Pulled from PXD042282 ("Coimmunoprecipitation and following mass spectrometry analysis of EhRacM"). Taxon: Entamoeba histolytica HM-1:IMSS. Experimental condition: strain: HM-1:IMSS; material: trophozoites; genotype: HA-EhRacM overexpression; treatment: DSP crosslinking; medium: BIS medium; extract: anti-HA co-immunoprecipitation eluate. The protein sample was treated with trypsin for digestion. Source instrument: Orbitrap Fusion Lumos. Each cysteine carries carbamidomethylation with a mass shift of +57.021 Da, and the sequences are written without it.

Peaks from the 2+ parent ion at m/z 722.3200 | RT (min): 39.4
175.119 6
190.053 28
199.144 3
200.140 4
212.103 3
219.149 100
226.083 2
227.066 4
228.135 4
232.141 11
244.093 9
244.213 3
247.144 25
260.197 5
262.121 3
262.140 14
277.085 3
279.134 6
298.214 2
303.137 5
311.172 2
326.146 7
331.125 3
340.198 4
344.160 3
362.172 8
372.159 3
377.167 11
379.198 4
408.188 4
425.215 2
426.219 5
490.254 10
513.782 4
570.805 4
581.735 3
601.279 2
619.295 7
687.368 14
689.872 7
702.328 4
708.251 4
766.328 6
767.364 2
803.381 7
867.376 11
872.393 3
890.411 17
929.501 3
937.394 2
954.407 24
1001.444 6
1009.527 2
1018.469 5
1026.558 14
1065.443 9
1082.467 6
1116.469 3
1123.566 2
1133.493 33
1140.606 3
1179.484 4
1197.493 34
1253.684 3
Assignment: FVDQSTM(ox)ELDDK
Assignment confidence: confident
Modifications: oxidation on M7
Monoisotopic mass: 1442.6235 Da
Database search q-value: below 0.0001
Precursor neutral mass: 1442.625 Da
Assigned peaks: 219.15 a2 | 244.09 int(DQ) | 247.14 b2 | 262.14 y2 | 277.09 int(M(ox)E) | 331.13 int(DQS) | 344.16 b3-H2O | 362.17 b3 | 377.17 y3 | 490.25 y4 | 601.28 y5-H2O | 619.30 y5 | 702.33 y6-CH4SO | 766.33 y6 | 803.38 y7-CH4SO | 867.38 y7 | 890.41 y8-CH4SO | 954.41 y8 | 1018.47 y9-CH4SO | 1065.44 y9-NH3 | 1082.47 y9 | 1133.49 y10-CH4SO | 1179.48 y10-H2O | 1197.49 y10